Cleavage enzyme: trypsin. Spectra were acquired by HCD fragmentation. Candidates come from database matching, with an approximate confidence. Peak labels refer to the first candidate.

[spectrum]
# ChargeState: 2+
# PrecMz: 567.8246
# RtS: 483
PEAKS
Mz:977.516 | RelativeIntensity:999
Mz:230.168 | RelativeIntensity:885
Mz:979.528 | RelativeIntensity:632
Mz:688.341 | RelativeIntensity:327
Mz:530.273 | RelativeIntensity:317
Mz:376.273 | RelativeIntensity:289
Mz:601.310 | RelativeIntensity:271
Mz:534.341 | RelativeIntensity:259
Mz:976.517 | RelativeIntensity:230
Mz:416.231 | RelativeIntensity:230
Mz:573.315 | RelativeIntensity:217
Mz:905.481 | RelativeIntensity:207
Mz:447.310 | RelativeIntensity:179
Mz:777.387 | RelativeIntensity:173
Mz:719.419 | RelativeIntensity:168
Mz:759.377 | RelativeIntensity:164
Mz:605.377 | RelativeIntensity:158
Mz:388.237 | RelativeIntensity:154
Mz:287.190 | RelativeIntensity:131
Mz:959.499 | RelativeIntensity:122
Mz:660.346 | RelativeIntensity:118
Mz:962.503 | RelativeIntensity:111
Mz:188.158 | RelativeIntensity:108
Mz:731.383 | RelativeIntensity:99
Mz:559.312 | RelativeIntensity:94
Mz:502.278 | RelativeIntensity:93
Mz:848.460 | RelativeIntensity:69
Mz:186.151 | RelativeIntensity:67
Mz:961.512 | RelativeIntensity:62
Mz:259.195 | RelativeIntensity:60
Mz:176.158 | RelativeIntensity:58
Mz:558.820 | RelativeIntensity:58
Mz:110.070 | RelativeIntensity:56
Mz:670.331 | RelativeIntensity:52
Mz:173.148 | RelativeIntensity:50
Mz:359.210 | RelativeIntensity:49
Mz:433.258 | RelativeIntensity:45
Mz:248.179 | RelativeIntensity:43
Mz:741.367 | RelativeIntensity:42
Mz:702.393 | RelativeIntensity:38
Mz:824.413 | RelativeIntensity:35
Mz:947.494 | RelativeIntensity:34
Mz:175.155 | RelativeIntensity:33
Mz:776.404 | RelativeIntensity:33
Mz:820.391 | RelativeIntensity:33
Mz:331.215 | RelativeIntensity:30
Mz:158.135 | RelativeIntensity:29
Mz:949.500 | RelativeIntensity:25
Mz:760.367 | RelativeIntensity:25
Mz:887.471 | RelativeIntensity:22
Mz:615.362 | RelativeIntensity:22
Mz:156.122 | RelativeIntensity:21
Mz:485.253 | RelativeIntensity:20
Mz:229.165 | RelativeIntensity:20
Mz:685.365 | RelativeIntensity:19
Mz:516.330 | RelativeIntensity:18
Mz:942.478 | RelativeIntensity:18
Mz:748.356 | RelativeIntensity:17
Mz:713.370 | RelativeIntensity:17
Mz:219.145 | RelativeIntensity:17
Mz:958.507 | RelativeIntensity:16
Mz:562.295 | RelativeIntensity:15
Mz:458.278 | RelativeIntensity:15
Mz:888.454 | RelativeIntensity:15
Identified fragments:
m/z 230.168: cleaved tag
m/z 688.341: b5
m/z 530.273: b3
m/z 376.273: y1
m/z 601.310: b4
m/z 534.341: y3
m/z 416.231: b2
m/z 573.315: a4
m/z 447.310: y2
m/z 719.419: y5
m/z 759.377: b6
m/z 605.377: y4
m/z 388.237: a2
m/z 287.190: b1
m/z 660.346: a5
m/z 731.383: a6
m/z 559.312: p-NH3^2
m/z 502.278: a3
m/z 848.460: y6
m/z 259.195: a1
m/z 558.820: p-H2O^2
m/z 670.331: b5-H2O
m/z 741.367: b6-H2O
m/z 702.393: y5-NH3
m/z 516.330: y3-H2O
Sequence: [TMT6plex]-GENASAK[TMT6plex], probability 99%
Modifications: a TMT 6/10/11-plex tag on the N-terminus and a TMT 6/10/11-plex tag on K7
Molecular formula: C42[13C]8H85N11[15N]2O16
Calculated monoisotopic mass: 1133.6446 Da
Mass error: -8.8 ppm
Explained intensity: 56%
Backbone bonds with an ion: 6 of 6
Order taken from the database: none